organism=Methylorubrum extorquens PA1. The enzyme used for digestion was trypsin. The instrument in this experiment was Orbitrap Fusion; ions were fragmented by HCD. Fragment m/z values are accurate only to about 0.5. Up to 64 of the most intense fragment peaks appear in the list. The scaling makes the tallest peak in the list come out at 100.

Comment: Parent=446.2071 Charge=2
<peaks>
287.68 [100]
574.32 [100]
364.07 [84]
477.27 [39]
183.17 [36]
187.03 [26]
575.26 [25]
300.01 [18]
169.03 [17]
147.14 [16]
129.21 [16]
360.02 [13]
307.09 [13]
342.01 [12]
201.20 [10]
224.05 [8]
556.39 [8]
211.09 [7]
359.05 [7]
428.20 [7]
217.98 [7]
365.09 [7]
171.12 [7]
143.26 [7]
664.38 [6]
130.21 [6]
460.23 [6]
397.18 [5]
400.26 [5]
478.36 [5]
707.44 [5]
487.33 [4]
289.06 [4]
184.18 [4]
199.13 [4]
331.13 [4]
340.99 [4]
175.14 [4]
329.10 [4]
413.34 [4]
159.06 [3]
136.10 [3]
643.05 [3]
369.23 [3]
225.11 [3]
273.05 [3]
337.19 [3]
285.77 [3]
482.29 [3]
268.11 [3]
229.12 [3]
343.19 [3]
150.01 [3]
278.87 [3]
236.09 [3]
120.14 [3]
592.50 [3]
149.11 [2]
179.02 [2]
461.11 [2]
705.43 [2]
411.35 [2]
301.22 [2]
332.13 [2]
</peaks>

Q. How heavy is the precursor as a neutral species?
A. First m/z − 1.00728, then × 2: 890.400 Da.

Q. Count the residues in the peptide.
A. It has 8 residues.

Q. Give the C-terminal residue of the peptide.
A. That is lysine (K).

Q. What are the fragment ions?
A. 147.14 -> y1 +K; 307.09 -> y2 +C[Carbamidomethyl]; 364.07 -> y3 +G; 477.27 -> y4 +I; 574.32 -> y5 +P; 287.68 -> y5++; 705.43 -> y6 +M; 187.03 -> b2 +EG; 460.23 -> y4-NH3; 169.03 -> b2-H2O; 300.01 -> b3-H2O; 397.18 -> b4-H2O; 159.06 -> a2; 365.09 -> y3 13C; 461.11 -> y4-NH3 13C; 478.36 -> y4 13C; 575.26 -> y5 13C

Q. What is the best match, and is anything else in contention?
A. EGMPIGC[Carbamidomethyl]K (0.99)

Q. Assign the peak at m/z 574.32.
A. m/z 574.32 corresponds to y5, i.e. the last 5 residues (PIGCK), charge 1+.

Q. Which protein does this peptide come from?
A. Large ribosomal subunit protein uL5 (rplE, A0A1S1P4W9), residues 90 to 97.

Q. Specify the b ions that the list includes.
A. b2.